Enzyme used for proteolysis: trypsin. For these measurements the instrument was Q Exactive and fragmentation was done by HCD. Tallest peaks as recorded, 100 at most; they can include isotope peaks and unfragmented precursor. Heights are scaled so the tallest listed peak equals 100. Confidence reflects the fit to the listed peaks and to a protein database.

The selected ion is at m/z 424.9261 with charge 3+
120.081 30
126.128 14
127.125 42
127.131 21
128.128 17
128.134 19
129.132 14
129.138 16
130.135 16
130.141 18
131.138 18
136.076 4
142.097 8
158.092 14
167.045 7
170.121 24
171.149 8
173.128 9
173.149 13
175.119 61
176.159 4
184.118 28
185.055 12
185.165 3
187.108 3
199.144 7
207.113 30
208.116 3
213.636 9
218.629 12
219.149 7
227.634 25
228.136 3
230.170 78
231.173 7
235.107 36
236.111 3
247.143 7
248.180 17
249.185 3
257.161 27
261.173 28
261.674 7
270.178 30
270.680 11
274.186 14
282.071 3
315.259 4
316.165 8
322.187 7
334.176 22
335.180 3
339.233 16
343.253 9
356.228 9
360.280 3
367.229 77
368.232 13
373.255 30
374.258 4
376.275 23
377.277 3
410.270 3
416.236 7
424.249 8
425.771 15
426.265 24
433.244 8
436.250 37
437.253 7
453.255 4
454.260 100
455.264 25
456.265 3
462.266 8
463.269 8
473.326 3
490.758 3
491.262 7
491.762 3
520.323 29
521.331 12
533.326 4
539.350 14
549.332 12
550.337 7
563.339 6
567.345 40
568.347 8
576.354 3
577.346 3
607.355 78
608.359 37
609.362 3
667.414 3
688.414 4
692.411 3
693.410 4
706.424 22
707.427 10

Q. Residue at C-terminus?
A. It is arginine (R).

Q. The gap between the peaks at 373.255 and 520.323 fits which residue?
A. The gap comes to 147.068. The residue that fits is phenylalanine (F), residue mass 147.068.

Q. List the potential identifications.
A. {"[TMT6plex]-HSLVSFVVR": "99%"}

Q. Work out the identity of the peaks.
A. 454.260 (b2+), 230.170 (cleaved tag), 607.355 (y5+), 367.229 (b1+), 175.119 (y1+), 127.125 (tag reporter), 567.345 (b3+), 436.250 (b2-H2O+), 608.359 (y5+ M+1), 235.107 (int SF), 373.255 (y3+), 120.081 (imm. F), 207.113 (int SF-CO), 520.323 (y4+), 184.118 (b1++), 257.161 (y2-NH3+), 455.264 (b2+ M+1), 227.634 (b2++), 706.424 (y6+), 334.176 (int VSF), 127.131 (tag reporter), 128.134 (tag reporter), 130.141 (tag reporter), 131.138 (tag reporter), 128.128 (tag reporter), 130.135 (tag reporter), 339.233 (a1+), 129.138 (tag reporter), 539.350 (a3+), 158.092 (y1-NH3+), 129.132 (tag reporter), 126.128 (tag reporter), 274.186 (y2+), 368.232 (b1+ M+1), 218.629 (b2-H2O++), 549.332 (b3-H2O+), 521.331 (y4+ M+1), 707.427 (y6+ M+1), 356.228 (y3-NH3+), 433.244 (int VSFV), 568.347 (b3+ M+1), 316.165 (int VSF-H2O), 171.149 (int VV-CO), 437.253 (b2-H2O+ M+1), 219.149 (int FV-CO), 550.337 (b3-H2O+ M+1), 231.173 (cleaved tag M+1), 199.144 (int VV), 247.143 (int FV), 688.414 (y6-H2O+), 374.258 (y3+ M+1), 236.111 (int SF M+1), 228.136 (b2++ M+1), 208.116 (int SF-CO M+1), 187.108 (int VS), 609.362 (y5+ M+2), 335.180 (int VSF M+1), 456.265 (b2+ M+2)

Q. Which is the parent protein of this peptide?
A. Spondin-2 (SPON2, Q9BUD6), residues 146 to 154.

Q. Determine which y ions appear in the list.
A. y1, y2, y3, y4, y5 and y6.